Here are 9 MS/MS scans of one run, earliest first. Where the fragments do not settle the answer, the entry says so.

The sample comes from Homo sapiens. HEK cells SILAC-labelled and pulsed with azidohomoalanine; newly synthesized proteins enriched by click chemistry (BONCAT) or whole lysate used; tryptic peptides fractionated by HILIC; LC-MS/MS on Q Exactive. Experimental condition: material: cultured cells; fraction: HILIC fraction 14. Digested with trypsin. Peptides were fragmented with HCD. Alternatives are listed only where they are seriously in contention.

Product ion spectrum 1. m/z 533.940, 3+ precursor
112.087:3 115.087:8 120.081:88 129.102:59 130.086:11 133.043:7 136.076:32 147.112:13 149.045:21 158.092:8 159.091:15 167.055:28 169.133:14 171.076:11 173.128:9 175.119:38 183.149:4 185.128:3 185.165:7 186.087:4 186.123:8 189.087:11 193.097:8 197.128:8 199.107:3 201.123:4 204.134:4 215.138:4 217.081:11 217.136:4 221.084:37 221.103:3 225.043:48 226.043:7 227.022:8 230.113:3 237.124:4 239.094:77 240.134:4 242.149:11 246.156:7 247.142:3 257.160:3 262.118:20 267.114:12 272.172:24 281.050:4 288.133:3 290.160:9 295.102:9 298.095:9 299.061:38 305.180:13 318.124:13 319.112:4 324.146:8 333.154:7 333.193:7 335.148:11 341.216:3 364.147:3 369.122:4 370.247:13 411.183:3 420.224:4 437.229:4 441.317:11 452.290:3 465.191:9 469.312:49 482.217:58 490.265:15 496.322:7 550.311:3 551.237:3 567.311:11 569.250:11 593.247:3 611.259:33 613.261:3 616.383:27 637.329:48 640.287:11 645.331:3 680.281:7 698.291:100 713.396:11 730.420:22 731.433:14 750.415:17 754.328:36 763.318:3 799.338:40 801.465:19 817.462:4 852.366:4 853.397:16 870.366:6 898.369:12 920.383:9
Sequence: KGAIVFNATSEFC(+57.02)R
Reliability: fairly high, 90%
Peak labels: immonium R-NH3 112.087; b3-H2O++ 120.081; immonium C(cam) 133.043; y1-NH3 158.092; y1 175.119; b2 186.123; b3-NH3 240.134; GAI internal 242.149; b3 257.160; y2-NH3 318.124; FNA internal 333.154; y2 335.148; GAIV internal 341.216; SEF internal 364.147; b4 370.247; a5 441.317; b5-NH3 452.290; y3-NH3 465.191; b5 469.312; y3 482.217; y4-H2O 593.247; y4 611.259; b6 616.383; y5-H2O 680.281; y5 698.291; b7-NH3 713.396; b7 730.420; y6 799.338; b8 801.465; y7-H2O 852.366

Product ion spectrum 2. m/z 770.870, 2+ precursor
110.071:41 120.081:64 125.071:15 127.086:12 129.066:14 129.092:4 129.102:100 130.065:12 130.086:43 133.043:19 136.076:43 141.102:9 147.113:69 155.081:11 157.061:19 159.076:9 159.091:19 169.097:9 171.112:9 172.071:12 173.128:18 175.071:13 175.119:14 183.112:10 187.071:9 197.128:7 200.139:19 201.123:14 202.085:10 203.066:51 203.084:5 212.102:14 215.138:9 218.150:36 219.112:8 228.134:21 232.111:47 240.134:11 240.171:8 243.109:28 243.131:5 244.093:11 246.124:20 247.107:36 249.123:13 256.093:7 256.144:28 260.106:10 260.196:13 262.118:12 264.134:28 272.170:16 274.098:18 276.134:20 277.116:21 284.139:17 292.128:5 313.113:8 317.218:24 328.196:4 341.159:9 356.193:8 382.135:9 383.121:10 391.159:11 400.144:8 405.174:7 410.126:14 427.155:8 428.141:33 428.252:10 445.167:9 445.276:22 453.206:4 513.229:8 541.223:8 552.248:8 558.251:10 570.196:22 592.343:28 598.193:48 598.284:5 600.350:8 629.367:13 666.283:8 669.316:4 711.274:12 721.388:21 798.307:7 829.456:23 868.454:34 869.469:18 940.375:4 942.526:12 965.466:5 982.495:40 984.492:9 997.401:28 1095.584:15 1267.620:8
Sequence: SDAGNLNFEFQVAK via the M+1 peak
Reliability: medium, 80%
Competing matches: SDAGN(+0.98)LNFEFQVAK (very low, 10%)
The 1 Da shift has two readings: isotope or deamidation.
Peak labels for the first candidate: immonium F 120.081; y1-H2O 129.102; y1-NH3 130.086; y1 147.113; a2 175.071; y2-H2O 200.139; y2-NH3 201.123; b2 203.066; y2 218.150; AGN internal 243.109; DAG internal 244.093; b3-H2O 256.093; b4-H2O 313.113; y3 317.218; AGNL internal 356.193; NFE internal 391.159; EFQ internal 405.174; b5-H2O 427.155; b5-NH3 428.141; y4-NH3 428.252; b5 445.167; y4 445.276; b6-NH3 541.223; FEFQ internal 552.248; b6 558.251; y5 592.343; y6 721.388; y7 868.454; y8-NH3 965.466; y8 982.495; y9 1095.584

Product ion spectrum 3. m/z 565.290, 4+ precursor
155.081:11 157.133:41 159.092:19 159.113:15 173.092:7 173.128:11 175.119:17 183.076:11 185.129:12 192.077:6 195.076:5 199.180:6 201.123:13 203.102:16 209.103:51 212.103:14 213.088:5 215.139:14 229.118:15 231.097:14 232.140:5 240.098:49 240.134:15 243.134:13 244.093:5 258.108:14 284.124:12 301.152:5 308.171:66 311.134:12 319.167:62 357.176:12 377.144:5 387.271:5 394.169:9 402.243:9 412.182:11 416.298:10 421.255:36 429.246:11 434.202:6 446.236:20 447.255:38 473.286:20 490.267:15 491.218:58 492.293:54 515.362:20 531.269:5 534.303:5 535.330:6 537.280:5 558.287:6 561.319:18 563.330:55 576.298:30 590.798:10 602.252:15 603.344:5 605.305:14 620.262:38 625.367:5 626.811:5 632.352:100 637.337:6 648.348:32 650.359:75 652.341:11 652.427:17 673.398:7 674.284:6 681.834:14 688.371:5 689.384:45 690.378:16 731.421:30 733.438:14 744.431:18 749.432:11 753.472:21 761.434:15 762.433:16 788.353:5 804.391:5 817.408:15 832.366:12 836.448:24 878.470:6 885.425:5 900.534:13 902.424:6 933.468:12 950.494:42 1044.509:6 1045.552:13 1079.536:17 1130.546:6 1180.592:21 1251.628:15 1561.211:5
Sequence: AHVLAASVEQATENFLEKGDK via the M+1 peak
Reliability: medium, 65%
Competing matches: AHVLAASVEQ(+0.98)ATENFLEKGDK (very low, 25%)
The 1 Da shift has two readings: isotope or deamidation.
Peak labels for the first candidate: AT-H2O internal 155.081; LA-CO internal 157.133; AT internal 173.092; LA internal 185.129; VE-CO internal 201.123; TE-CO internal 203.102; b2 209.103; TE-H2O internal 213.088; LE-CO internal 215.139; VE internal 229.118; TE internal 231.097; EQ-H2O internal 240.098; LE internal 243.134; EN internal 244.093; EQ internal 258.108; y3-H2O 301.152; b3 308.171; VEQ internal 357.176; b4 421.255; y4-H2O 429.246; y4 447.255; b5 492.293; y9-H2O++ 531.269; y5-H2O 558.287; b6 563.330; y5 576.298; y10++ 590.798; b7-H2O 632.352; b7 650.359; y12-NH3++ 681.834; y6 689.384; b8-H2O 731.421; b8 749.432; y14++ 804.391; y7 836.448; b9 878.470; y8-NH3 933.468; y8 950.494; y9 1079.536; y10 1180.592; y11 1251.628

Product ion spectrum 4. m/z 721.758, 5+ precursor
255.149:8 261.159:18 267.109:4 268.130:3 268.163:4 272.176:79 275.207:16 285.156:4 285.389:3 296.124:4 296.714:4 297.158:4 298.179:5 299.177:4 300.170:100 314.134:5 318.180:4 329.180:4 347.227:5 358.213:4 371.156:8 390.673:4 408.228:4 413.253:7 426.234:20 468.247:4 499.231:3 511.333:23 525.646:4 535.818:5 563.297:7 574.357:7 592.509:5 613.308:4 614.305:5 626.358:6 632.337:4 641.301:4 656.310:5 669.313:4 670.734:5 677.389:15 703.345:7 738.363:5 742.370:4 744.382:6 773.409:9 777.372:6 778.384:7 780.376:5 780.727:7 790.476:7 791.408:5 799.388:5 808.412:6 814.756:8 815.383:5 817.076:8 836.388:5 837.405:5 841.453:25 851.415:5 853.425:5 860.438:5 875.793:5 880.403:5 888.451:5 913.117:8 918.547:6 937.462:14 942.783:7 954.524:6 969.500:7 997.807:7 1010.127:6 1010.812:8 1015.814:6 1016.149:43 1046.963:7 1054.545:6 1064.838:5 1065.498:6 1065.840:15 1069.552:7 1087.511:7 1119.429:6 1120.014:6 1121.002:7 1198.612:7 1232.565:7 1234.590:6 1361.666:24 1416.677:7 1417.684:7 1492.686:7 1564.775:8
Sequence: LWLFGYDEQRQPLTVEHMYEDISQDHVKK
Reliability: fairly high, 90%
Peak labels: a2 272.176; y2 275.207; b2 300.170; LFG internal 318.180; ISQ internal 329.180; b3 413.253; y4 511.333; y5 626.358; y13++ 815.383; y7 841.453; y8 954.524; y25+++ 1015.814; y26+++ 1064.838; y9 1069.552; y10 1198.612; y11 1361.666; y12 1492.686
Probably co-isolated: DPTGMDPDDIWQLSSSLKR (3+, m/z 721.01): b3 314.134; b4 371.156; y6 677.389; y7 790.476

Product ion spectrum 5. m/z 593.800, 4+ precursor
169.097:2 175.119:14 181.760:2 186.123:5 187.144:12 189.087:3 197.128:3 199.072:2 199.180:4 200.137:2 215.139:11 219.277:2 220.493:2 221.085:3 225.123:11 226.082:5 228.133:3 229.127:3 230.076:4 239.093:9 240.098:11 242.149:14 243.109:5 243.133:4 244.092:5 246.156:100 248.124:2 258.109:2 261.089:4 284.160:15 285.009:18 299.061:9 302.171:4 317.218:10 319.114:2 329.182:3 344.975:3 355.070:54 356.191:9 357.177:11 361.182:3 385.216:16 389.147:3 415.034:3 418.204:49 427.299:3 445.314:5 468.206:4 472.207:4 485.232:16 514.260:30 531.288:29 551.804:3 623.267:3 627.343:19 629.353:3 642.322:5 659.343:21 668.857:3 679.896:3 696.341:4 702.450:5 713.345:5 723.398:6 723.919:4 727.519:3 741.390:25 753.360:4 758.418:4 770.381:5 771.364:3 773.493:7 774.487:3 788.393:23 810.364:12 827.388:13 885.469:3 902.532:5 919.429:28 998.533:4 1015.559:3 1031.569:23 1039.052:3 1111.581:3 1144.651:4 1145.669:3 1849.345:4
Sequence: RIDEINKELN(+0.98)QVMEQLGDAR
Reliability: low, 50%
Competing matches: RIDEINKELNQ(+0.98)VMEQLGDAR (very low, 35%); RIDEINKELNQVMEQLGDAR via the M+1 peak (very low, 5%)
Peak labels for the first candidate: y1 175.119; IN-CO internal 200.137; EI-CO internal 215.139; EI-H2O internal 225.123; IN internal 228.133; y2-NH3 229.127; EQ-H2O internal 240.098; QL internal 242.149; EI internal 243.133; N(+0.98)Q internal 244.092; y2 246.156; EQ internal 258.109; ME internal 261.089; EIN internal 357.177; y3 361.182; b3 385.216; MEQ internal 389.147; y4 418.204; DEIN internal 472.207; b4 514.260; y5 531.288; b5 627.343; y6-NH3 642.322; y6 659.343; b6 741.390; y7-H2O 770.381; y7-NH3 771.364; y7 788.393; y8 919.429; b8 998.533

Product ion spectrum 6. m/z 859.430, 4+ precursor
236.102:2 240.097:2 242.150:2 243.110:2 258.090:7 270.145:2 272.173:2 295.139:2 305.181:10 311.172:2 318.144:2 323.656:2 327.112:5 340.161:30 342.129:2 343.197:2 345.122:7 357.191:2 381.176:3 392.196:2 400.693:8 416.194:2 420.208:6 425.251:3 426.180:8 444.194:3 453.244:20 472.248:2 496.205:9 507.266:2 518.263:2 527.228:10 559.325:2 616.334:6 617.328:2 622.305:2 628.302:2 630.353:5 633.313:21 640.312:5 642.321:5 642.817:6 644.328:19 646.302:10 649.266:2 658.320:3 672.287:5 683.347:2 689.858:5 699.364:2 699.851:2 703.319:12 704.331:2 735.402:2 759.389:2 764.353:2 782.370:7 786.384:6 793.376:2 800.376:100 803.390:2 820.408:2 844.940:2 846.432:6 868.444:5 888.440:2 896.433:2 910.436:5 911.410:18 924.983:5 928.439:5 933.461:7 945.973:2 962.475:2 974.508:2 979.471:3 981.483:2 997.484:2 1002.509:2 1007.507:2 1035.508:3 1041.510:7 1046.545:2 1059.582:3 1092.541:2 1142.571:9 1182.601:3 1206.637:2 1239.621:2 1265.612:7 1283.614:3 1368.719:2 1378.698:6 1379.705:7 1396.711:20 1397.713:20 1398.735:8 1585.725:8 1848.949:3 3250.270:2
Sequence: LGQHAHPFFFTIPQNLPC(+57.02)SVTLQPGPEDTGK via the M+1 peak
Reliability: fairly high, 90%
Peak labels: LQ internal 242.150; QN internal 243.110; PC(+57.02) internal 258.090; y3 305.181; y6++ 323.656; PC(+57.02)S-H2O internal 327.112; PQN internal 340.161; PED internal 342.129; TLQ internal 343.197; PC(+57.02)S internal 345.122; PGPE internal 381.176; PFF internal 392.196; y8++ 400.693; y4 420.208; PC(+57.02)SV internal 444.194; IPQN internal 453.244; PGPED internal 496.205; b5 507.266; b9++ 518.263; a6 616.334; y6-H2O 628.302; b11-H2O++ 633.313; PFFFT internal 640.312; b11++ 642.321; b11++ isotope 642.817; b6 644.328; y6 646.302; PC(+57.02)SVTL internal 658.320; b12-H2O++ 689.858; y7 703.319; y8-H2O 782.370; y15++ 793.376; y8 800.376; b15++ 868.444; b8 888.440; y9-H2O 910.436; y9-NH3 911.410; b16++ 924.983; y9 928.439; b26+++ 962.475; b9 1035.508; y10 1041.510; y11 1142.571; b10 1182.601; b11-H2O 1265.612; b11 1283.614; a12 1368.719; b12-H2O 1378.698; b12-NH3 1379.705; b12 1396.711; b12 isotope 1397.713; y15 1585.725; b16 1848.949

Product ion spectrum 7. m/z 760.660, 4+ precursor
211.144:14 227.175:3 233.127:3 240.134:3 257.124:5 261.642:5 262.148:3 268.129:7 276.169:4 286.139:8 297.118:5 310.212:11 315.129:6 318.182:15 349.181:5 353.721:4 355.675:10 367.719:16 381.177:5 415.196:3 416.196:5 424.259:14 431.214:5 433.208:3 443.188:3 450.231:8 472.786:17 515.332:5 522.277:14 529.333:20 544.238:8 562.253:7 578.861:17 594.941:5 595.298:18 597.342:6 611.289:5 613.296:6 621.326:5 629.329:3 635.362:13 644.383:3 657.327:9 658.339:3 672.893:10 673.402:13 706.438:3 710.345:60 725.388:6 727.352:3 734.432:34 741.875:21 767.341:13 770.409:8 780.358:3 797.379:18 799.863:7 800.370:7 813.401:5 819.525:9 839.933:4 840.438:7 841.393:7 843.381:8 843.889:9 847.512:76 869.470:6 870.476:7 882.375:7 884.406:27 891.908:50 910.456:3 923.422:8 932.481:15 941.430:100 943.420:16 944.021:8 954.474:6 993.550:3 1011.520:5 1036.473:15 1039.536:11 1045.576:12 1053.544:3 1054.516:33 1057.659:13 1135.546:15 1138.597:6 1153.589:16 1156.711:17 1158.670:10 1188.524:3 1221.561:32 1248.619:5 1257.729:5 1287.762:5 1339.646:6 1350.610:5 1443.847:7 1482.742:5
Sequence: RLHDLVLPLVMGVQQGEVLGSSPYTSSR via the M+1 peak
Reliability: fairly high, 85%
Peak labels: LP internal 211.144; QQ internal 257.124; b4++ 261.642; y2 262.148; GEV-H2O internal 268.129; GEV internal 286.139; QGE-H2O internal 297.118; VLP internal 310.212; QGE internal 315.129; b5++ 318.182; y3 349.181; y6++ 355.675; b6++ 367.719; MGVQ internal 416.196; b7++ 424.259; y4-NH3 433.208; QQGE internal 443.188; y4 450.231; b8++ 472.786; b4 522.277; b9++ 529.333; b10++ 578.861; PLVMGV internal 597.342; y5 613.296; b5 635.362; b11++ 644.383; b12++ 672.893; a6 706.438; y6 710.345; b6 734.432; y7-NH3 780.358; y7 797.379; b7 847.512; b16-NH3++ 870.476; y8 884.406; y9-H2O 923.422; y9 941.430; y10 1054.516; b9 1057.659; y11 1153.589; b10 1156.711; b11 1287.762; y13 1339.646; b13 1443.847

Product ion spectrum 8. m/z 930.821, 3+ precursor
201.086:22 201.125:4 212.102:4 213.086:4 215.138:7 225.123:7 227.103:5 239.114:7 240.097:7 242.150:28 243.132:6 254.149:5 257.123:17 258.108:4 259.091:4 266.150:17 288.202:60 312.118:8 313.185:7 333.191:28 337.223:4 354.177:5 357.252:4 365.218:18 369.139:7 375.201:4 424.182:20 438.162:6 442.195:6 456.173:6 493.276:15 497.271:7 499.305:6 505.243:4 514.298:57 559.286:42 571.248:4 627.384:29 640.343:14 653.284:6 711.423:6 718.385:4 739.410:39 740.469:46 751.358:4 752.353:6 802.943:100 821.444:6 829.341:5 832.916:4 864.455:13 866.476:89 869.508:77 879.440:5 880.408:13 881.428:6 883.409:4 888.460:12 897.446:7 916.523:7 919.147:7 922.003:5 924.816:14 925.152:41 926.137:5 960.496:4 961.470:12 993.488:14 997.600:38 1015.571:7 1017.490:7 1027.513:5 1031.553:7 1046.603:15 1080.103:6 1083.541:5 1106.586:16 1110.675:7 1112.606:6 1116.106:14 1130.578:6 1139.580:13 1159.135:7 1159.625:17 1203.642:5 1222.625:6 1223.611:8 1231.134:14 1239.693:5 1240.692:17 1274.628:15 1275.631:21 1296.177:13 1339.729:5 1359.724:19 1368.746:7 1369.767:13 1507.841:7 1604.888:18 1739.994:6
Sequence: EAEGSSAEYKKEIEELKELLPEIR
Reliability: fairly high, 90%
Peak labels: b2 201.086; AEG-H2O internal 240.097; AEG internal 258.108; y2 288.202; b3-H2O 312.118; b4-H2O 369.139; b5-H2O 456.173; y4-NH3 497.271; y8++ 499.305; y4 514.298; y5 627.384; y6 740.469; y7 869.508; parent-H2O+++ 924.816; parent-NH3+++ 925.152; b17++ 961.470; y8 997.600; y16++ 1015.571; b18-NH3++ 1017.490; y17++ 1080.103; y9 1110.675; y19++ 1159.135

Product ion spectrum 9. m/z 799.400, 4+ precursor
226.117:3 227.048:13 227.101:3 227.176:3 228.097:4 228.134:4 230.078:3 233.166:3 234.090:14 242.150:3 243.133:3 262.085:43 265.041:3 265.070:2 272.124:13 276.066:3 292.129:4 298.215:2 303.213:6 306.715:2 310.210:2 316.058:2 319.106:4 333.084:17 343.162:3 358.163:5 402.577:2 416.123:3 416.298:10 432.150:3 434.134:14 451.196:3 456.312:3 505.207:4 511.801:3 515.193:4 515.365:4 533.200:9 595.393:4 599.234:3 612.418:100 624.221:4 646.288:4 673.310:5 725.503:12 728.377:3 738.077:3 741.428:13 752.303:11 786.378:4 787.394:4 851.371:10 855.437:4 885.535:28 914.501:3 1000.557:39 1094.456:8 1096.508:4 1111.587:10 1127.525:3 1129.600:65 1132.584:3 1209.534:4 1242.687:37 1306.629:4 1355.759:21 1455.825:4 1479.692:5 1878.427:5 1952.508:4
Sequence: TC(+57.02)GDVLDNLKGDC(+57.02)YQVLIEDC(+57.02)IPVLKR via the M+1 peak
Reliability: fairly high, 90%
Peak labels: LI internal 227.176; NL internal 228.134; DN internal 230.078; a2 234.090; IE internal 243.133; b2 262.085; GDV internal 272.124; DC(+57.02) internal 276.066; YQ internal 292.129; y2 303.213; y5++ 306.715; IPV internal 310.210; b3 319.106; C(+57.02)GD internal 333.084; LDN internal 343.162; IED internal 358.163; b4-H2O 416.123; y3 416.298; b4 434.134; a5 505.207; b5-H2O 515.193; y4 515.365; b5 533.200; y5-NH3 595.393; y5 612.418; b6 646.288; y6 725.503; y7 885.535; y8 1000.557; y9-H2O 1111.587; y9 1129.600; y10 1242.687; y11 1355.759